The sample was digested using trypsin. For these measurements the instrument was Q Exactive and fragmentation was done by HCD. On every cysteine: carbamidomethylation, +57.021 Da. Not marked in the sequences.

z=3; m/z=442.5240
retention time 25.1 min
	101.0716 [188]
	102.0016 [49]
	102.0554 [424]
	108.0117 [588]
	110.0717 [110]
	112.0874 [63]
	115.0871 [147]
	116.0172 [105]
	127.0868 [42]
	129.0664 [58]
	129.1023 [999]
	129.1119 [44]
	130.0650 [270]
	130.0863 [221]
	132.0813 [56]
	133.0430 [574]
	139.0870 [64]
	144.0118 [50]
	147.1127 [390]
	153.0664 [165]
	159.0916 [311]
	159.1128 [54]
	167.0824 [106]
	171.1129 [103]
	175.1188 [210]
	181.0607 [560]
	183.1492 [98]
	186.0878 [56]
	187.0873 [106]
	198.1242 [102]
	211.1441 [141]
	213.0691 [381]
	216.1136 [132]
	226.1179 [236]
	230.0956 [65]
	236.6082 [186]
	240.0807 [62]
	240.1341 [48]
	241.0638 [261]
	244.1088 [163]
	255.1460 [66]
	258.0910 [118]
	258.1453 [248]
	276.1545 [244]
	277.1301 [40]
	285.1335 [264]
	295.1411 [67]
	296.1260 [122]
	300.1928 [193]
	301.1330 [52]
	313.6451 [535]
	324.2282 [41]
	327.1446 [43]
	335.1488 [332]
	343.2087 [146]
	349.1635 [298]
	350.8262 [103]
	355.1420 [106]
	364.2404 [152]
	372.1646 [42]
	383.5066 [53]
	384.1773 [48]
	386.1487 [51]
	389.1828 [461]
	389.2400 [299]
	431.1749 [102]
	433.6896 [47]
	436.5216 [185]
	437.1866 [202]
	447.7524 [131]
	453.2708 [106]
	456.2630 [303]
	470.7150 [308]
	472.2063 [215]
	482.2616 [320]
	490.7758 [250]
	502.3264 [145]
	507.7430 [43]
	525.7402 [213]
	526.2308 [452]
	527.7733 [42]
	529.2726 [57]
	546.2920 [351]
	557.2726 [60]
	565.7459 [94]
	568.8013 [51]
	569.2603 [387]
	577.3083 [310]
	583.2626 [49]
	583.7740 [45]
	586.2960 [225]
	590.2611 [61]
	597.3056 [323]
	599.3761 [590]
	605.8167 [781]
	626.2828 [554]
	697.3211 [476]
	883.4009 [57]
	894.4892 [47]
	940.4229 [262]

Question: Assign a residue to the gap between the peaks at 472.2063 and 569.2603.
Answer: A difference of 97.0540 is observed; it matches proline (P), residue mass 97.0528.

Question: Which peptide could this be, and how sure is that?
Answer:
- CPQGWAGPHCR: 99%

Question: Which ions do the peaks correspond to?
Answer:
175.1188,y1
335.1488,y2
472.2063,y3
236.6082,y3^2
569.2603,y4
285.1335,y4^2
626.2828,y5
313.6451,y5^2
697.3211,y6
349.1635,y6^2
883.4009,y7
940.4229,y8
470.7150,y8^2
583.2626,y10^2
389.1828,y10^3
258.0910,b2
386.1487,b3
433.6896,y7-17^2
526.2308,y9-17^2
240.0807,b2-18
133.0430,a1
230.0956,a2
436.5216,p-18^3
226.1179,internal AGP
372.1646,internal QGW
101.0716,imm. Q
110.0717,imm. H
112.0874,imm. R-17
129.1119,imm. R
159.0916,imm. W